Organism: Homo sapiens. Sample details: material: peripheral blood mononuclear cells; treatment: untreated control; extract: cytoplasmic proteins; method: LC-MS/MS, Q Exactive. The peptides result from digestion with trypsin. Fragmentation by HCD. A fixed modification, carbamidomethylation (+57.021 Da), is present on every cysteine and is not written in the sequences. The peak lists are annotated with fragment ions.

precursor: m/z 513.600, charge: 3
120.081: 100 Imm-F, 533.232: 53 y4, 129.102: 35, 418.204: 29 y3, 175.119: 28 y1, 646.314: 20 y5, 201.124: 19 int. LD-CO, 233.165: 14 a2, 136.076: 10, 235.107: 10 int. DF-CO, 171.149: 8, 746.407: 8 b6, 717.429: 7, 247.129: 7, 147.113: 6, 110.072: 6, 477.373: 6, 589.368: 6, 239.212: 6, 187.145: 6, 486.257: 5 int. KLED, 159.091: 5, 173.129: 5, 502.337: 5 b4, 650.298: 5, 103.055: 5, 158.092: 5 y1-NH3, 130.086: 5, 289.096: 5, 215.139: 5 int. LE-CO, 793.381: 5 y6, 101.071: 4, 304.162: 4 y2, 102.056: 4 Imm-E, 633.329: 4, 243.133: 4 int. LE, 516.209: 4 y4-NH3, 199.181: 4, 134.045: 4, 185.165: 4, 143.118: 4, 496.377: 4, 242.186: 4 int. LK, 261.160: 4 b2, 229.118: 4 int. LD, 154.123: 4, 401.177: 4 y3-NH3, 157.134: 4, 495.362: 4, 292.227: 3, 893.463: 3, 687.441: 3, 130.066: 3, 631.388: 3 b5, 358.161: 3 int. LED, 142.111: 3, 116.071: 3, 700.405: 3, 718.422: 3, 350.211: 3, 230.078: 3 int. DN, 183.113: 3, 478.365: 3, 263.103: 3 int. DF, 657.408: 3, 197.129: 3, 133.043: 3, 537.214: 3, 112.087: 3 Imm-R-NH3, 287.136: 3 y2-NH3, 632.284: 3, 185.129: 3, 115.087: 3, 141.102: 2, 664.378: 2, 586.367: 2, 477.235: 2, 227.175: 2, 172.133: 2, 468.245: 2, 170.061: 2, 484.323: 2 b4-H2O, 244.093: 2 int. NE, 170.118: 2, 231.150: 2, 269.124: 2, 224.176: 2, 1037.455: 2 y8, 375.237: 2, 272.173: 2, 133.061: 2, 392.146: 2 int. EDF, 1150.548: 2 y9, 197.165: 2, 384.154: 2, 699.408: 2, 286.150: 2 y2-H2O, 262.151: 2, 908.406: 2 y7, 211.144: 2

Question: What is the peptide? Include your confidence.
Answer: FLKLEDFLDNER (confident)

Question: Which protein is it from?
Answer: Serine/threonine-protein kinase N1 (PKN1, Q16512), residues 446 to 457.